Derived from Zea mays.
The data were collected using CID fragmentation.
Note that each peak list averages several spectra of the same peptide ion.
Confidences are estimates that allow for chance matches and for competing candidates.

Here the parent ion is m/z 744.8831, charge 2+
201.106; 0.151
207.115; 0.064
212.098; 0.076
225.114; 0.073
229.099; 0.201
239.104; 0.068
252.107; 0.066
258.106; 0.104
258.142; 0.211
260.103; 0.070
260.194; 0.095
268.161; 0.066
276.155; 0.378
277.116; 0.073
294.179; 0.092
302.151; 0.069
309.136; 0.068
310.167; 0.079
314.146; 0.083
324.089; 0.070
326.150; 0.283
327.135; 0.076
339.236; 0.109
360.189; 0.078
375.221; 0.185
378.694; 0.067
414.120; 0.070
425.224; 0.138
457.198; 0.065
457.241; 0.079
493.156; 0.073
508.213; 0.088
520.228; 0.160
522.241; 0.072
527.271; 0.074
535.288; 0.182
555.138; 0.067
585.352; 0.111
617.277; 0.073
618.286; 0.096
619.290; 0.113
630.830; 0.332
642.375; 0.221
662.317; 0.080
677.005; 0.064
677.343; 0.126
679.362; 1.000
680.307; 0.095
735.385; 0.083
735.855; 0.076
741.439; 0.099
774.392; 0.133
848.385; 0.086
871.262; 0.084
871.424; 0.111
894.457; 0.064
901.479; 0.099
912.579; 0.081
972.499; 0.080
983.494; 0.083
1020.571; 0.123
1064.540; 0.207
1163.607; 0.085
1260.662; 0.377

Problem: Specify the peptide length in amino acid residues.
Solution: The peptide has 13 residues.

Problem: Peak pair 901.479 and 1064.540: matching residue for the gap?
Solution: The residue matching the gap of 163.061 is tyrosine (Y), residue mass 163.063.

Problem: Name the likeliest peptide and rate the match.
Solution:
- MPPVYC(cam)VGPLVEK, 99%

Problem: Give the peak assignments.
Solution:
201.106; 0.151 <a2>
207.115; 0.064 <?>
212.098; 0.076 <?>
225.114; 0.073 <?>
229.099; 0.201 <b2>
239.104; 0.068 <?>
252.107; 0.066 <?>
258.106; 0.104 <?>
258.142; 0.211 <y2-H2O>
260.103; 0.070 <internal-C(cam)V>
260.194; 0.095 <?>
268.161; 0.066 <internal-GPL>
276.155; 0.378 <y2>
277.116; 0.073 <?>
294.179; 0.092 <internal-PPV>
302.151; 0.069 <?>
309.136; 0.068 <?>
310.167; 0.079 <?>
314.146; 0.083 <?>
324.089; 0.070 <?>
326.150; 0.283 <b3>
327.135; 0.076 <?>
339.236; 0.109 <?>
360.189; 0.078 <internal-PVY>
375.221; 0.185 <y3>
378.694; 0.067 <?>
414.120; 0.070 <?>
425.224; 0.138 <b4>
457.198; 0.065 <?>
457.241; 0.079 <internal-PPVY>
493.156; 0.073 <?>
508.213; 0.088 <?>
520.228; 0.160 <internal-PVYC(cam)>
522.241; 0.072 <internal-VYC(cam)V>
527.271; 0.074 <?>
535.288; 0.182 <?>
555.138; 0.067 <?>
585.352; 0.111 <y5>
617.277; 0.073 <internal-PPVYC(cam)>
618.286; 0.096 <?>
619.290; 0.113 <internal-PVYC(cam)V>
630.830; 0.332 <y11++>
642.375; 0.221 <y6>
662.317; 0.080 <?>
677.005; 0.064 <?>
677.343; 0.126 <?>
679.362; 1.000 <y12++>
680.307; 0.095 <?>
735.385; 0.083 <?>
735.855; 0.076 <?>
741.439; 0.099 <y7>
774.392; 0.133 <?>
848.385; 0.086 <?>
871.262; 0.084 <?>
871.424; 0.111 <?>
894.457; 0.064 <?>
901.479; 0.099 <y8>
912.579; 0.081 <?>
972.499; 0.080 <?>
983.494; 0.083 <?>
1020.571; 0.123 <?>
1064.540; 0.207 <y9>
1163.607; 0.085 <y10>
1260.662; 0.377 <y11>

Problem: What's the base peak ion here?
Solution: The ion y12++ gives the peak at m/z 679.362; it corresponds to the last 12 residues (PPVYCVGPLVEK), charge 2+.

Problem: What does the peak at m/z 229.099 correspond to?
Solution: m/z 229.099, ion b2, the first 2 residues (MP), charge 1+.